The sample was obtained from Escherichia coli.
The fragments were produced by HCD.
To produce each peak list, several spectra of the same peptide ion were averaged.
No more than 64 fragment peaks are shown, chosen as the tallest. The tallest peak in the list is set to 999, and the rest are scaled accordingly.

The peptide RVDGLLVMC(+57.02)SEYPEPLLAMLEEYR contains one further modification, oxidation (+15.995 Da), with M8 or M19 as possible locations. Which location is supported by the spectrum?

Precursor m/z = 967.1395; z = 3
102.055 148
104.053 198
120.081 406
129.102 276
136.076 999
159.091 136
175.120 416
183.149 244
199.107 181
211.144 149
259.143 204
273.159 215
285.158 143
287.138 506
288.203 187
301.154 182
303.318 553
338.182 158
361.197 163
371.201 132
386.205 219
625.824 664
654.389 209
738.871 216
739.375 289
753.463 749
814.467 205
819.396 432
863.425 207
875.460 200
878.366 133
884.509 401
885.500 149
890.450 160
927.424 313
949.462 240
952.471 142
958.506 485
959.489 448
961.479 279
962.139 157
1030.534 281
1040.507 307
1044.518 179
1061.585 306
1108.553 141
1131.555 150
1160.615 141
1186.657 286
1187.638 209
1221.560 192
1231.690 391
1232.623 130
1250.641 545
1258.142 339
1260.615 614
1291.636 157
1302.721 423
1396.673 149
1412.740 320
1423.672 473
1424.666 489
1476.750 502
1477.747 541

Putting the modification on M19 matches y10++ at 625.824, y10 at 1250.641 and b11 at 1260.615; putting it on M8 does not. The site is M19: RVDGLLVMC(+57.02)SEYPEPLLAM(+15.99)LEEYR.

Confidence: very strong
Peak assignments: 175.12 is y1, 338.18 is y2, 927.42 is y7, 1040.51 is y8, 1250.64 is y10, 625.82 is y10++, 1476.75 is y12, 738.87 is y12++, 371.20 is b3, 654.39 is b6, 753.46 is b7, 884.51 is b8, 1044.52 is b9, 1131.56 is b10, 1260.62 is b11, 1423.67 is b12, 863.43 is y7-CH4SO, 1186.66 is y10-CH4SO, 1232.62 is y10-H2O, 1412.74 is y12-CH4SO, 120.08 is b2-NH3++, 961.48 is precursor-NH3+++, 183.15 is PL-CO internal, 211.14 is PL internal, 102.06 is Imm-E, 104.05 is Imm-M, 136.08 is Imm-Y, 739.38 is y12++ isotope, 885.50 is b8 isotope, 1424.67 is b12 isotope, 1477.75 is y12 isotope